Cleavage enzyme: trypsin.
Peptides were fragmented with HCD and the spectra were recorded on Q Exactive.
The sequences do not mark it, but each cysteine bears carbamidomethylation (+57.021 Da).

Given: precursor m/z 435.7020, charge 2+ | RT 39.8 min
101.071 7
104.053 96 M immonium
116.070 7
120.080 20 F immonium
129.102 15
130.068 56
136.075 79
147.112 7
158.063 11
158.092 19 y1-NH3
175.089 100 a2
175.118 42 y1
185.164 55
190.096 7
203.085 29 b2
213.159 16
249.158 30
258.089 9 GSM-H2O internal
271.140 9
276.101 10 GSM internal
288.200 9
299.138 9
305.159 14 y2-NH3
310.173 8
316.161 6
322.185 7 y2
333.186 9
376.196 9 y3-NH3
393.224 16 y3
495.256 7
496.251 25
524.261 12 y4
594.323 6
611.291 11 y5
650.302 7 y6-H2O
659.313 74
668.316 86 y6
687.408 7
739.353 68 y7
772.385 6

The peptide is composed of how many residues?
8 residues in total.

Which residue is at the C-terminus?
R, arginine.

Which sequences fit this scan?
MAGSMAFR 99%

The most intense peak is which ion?
m/z 175.089 corresponds to a2, i.e. the first 2 residues (MA), charge 1+, minus CO.

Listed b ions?
b2.